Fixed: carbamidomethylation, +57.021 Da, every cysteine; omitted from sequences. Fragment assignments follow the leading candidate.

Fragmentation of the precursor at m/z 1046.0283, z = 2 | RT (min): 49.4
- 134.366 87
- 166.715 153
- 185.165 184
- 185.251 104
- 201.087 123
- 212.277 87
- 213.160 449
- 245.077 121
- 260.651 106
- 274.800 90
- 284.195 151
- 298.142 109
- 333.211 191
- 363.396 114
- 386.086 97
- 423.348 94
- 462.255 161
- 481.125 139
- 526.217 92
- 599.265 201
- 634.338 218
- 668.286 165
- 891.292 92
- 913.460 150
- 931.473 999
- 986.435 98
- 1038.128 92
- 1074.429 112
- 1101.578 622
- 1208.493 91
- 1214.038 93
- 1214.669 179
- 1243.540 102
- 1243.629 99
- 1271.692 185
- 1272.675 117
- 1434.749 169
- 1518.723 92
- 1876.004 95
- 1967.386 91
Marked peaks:
- y3, 333.211
- y4, 462.255
- y6, 634.338
- y9, 931.473
- y11, 1101.578
- y12, 1214.669
- y13, 1271.692
- y14, 1434.749
- b2, 213.160
- b3, 284.195
- y9-H2O, 913.460
- a2, 185.165
- AE internal, 201.087
- EN(deam) internal, 245.077
- PAE internal, 298.142
- PAETAE internal, 599.265
Sequence: VLAEN(deam)EYGIGLPAETAESVK 95%
Cleavages seen: 10 of 19 | Protein: Titin (TTN, Q8WZ42) | Location: 22952-22971 | Neutral mass: 2090.042 Da | Order not shown by the fragments: V1-L2, E4-E6, G10-L11, P12-E14, T15-A16, S18-K20

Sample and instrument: The sample originates from Homo sapiens. Proteolysis: trypsin. Tandem mass spectra were obtained by HCD.